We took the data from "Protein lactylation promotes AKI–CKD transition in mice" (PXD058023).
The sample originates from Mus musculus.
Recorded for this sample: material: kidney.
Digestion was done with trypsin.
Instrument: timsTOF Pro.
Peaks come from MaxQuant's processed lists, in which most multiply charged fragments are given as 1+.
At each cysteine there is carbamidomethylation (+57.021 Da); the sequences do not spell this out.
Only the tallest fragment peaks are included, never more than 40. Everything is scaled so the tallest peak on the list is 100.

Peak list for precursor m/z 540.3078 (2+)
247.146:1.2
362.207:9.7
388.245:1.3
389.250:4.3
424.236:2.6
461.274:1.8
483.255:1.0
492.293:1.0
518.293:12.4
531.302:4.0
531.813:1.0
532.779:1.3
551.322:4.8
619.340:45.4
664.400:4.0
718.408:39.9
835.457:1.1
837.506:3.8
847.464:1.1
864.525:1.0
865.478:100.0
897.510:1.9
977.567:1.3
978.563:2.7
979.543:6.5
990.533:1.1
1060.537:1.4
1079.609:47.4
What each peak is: y6 (865.48), p (1079.61), y4 (619.34), y5 (718.41), y3 (518.29), b3 (362.21), y2 (389.25), p-H2O²⁺ (531.30), y7 (978.56), y6-H2O²⁺ (424.24), b4 (461.27), FV internal (247.15), y6-H2O (847.46)
Suggested sequence: TLFVTEK[+86.0368]R
Assignment confidence: 90%
PTMs: hydroxyisobutyrylation on K7
Error: -1.1 ppm
Backbone bonds with an ion: 6 of 7
Taxon: Mus musculus
Neutral mass: 1078.601 Da